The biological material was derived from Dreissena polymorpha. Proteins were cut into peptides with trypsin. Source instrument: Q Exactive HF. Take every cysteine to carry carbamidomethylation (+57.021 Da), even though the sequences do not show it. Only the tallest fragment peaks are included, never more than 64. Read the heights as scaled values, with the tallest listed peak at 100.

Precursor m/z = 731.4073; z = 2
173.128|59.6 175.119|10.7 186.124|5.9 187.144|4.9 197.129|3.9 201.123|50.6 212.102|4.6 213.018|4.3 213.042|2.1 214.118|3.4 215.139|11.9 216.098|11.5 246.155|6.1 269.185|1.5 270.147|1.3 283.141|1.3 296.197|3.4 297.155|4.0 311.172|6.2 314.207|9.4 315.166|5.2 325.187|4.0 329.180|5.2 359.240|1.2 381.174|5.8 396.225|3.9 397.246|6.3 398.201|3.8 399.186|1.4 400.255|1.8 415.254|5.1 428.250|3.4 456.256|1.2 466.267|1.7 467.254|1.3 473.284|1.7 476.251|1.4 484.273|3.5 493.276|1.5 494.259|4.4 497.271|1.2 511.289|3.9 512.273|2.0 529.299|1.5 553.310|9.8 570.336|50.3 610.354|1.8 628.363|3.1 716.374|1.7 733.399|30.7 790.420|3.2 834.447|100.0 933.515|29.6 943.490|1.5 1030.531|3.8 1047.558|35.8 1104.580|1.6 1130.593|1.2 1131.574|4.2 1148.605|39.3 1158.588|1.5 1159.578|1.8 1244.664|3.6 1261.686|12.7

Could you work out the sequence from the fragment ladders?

The 2+ precursor ion, m/z 731.4073, has neutral mass 1460.800 Da.

y series, C-terminal residue first, counted from water plus a proton (19.018):
y1 175.119: +156.101 = R
y2 246.155: +71.036 = A
y3 359.240: +113.085 = L/I
y4 473.284: +114.044 = N
y5 570.336: +97.052 = P
y6 733.399: +163.063 = Y
y7 834.447: +101.048 = T
y8 933.515: +99.068 = V
y9 1047.558: +114.043 = N
y10 1148.605: +101.047 = T
y11 1261.686: +113.081 = L/I
Gap from the last y ion to MH+: 200.12 = perhaps L/I + S, or T + V (order unknown)

b series from the N-terminal end, starting value H+ (1.007):
b2 201.123: +200.116 = perhaps L/I + S, or T + V (order unknown)
b3 314.207: +113.084 = L/I
b4 415.254: +101.047 = T
b5 529.299: +114.045 = N
b6 628.363: +99.064 = V

Partial sequence: [200.116]LTNVTYPNLAR. Mass does not tell L from I, so L stands for either.

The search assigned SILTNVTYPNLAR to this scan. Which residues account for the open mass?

200.116 Da is SI, whose residues add up to 200.116.
Peptide mass: 1460.799 Da (calculated).

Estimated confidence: secure
Labelled peaks:
* 173.128 = a2
* 175.119 = y1
* 186.124 = int. NV-CO
* 187.144 = int. LT-CO
* 197.129 = int. LT-H2O
* 201.123 = b2
* 212.102 = int. PN
* 214.118 = int. NV
* 215.139 = int. LT
* 216.098 = int. TN
* 246.155 = y2
* 296.197 = b3-H2O
* 297.155 = int. TNV-H2O
* 311.172 = int. LTN-H2O
* 314.207 = b3
* 315.166 = int. TNV
* 325.187 = int. PNL
* 329.180 = int. LTN
* 359.240 = y3
* 396.225 = int. PNLA
* 397.246 = b4-H2O
* 415.254 = b4
* 428.250 = int. LTNV
* 456.256 = y4-NH3
* 473.284 = y4
* 511.289 = b5-H2O
* 512.273 = b5-NH3
* 529.299 = b5
* 553.310 = y5-NH3
* 570.336 = y5
* 610.354 = b6-H2O
* 628.363 = b6
* 716.374 = y6-NH3
* 733.399 = y6
* 834.447 = y7
* 933.515 = y8
* 1030.531 = y9-NH3
* 1047.558 = y9
* 1130.593 = y10-H2O
* 1131.574 = y10-NH3
* 1148.605 = y10
* 1244.664 = y11-NH3
* 1261.686 = y11